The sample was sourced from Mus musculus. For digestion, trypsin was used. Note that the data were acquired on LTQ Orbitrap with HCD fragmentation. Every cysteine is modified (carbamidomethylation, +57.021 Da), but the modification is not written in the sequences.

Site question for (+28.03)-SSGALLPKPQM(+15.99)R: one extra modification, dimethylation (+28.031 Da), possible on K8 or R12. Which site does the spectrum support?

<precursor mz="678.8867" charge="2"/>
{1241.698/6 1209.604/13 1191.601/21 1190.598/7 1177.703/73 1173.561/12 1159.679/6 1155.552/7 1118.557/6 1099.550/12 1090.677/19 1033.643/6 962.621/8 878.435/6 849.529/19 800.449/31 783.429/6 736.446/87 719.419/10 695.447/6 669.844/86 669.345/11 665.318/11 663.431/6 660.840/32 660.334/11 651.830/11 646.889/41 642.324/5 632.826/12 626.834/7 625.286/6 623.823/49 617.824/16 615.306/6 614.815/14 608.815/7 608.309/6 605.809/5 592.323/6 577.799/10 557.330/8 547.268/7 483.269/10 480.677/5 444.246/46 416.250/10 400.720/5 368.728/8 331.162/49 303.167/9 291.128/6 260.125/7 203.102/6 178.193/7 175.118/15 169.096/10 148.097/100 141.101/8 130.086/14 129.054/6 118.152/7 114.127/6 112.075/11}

The modification is placed on K8, which gives (+28.03)-SSGALLPK(+28.03)PQM(+15.99)R. y1 at 175.118 and y4 at 547.268: consistent with K8, not with R12.

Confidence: probable
Assigned peaks: [(175.118, "y1"), (203.102, "b2"), (260.125, "b3"), (303.167, "a4"), (331.162, "b4"), (368.728, "y6-CH4SO²⁺"), (400.720, "y6²⁺"), (416.250, "a5"), (444.246, "b5"), (483.269, "y4-CH4SO"), (547.268, "y4"), (557.330, "b6"), (646.889, "prec-CH4SO²⁺"), (736.446, "y6-CH4SO"), (783.429, "y6-NH3"), (800.449, "y6"), (849.529, "y7-CH4SO"), (962.621, "y8-CH4SO"), (1090.677, "y10-CH4SO"), (1177.703, "y11-CH4SO"), (1241.698, "y11")]